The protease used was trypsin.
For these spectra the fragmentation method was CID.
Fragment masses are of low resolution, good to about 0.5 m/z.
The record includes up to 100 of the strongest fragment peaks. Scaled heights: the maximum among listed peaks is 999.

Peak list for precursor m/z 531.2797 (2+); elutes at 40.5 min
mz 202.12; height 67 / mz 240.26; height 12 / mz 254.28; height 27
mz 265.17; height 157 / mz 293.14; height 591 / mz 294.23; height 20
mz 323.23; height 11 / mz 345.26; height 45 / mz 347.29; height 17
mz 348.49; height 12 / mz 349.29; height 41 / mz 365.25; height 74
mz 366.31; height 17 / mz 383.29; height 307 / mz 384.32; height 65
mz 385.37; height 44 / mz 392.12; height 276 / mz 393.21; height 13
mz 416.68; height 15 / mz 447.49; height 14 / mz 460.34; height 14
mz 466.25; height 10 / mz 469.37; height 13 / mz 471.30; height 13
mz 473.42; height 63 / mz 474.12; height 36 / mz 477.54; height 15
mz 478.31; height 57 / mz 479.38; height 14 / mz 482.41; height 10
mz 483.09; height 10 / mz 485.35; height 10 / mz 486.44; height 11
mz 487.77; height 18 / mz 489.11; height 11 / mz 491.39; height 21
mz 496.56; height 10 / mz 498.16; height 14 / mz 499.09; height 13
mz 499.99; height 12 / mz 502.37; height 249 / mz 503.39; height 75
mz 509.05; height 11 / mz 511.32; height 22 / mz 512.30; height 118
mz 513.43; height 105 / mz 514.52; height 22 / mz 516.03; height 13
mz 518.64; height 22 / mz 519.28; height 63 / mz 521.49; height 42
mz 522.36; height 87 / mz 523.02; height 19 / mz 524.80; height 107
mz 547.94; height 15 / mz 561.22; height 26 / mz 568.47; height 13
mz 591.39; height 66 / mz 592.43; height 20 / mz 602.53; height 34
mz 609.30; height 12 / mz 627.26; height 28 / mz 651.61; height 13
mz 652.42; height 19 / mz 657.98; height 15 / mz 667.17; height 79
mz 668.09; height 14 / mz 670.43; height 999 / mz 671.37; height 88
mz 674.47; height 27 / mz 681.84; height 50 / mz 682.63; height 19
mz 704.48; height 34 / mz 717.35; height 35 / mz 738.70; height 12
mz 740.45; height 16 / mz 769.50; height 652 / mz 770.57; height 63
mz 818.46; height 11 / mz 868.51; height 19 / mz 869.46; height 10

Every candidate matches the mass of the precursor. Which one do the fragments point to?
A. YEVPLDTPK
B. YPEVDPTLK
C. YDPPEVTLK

It's A: YEVPLDTPK.

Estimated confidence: 98%
Peaks accounted for: a2 = 265.17; b2 = 293.14; y3 = 345.26; b3 = 392.12; b3 iso1 = 393.21; prec-18(2+) = 522.36; y6 = 670.43; y6 iso1 = 671.37; b6 = 717.35; y7 = 769.50; y7 iso1 = 770.57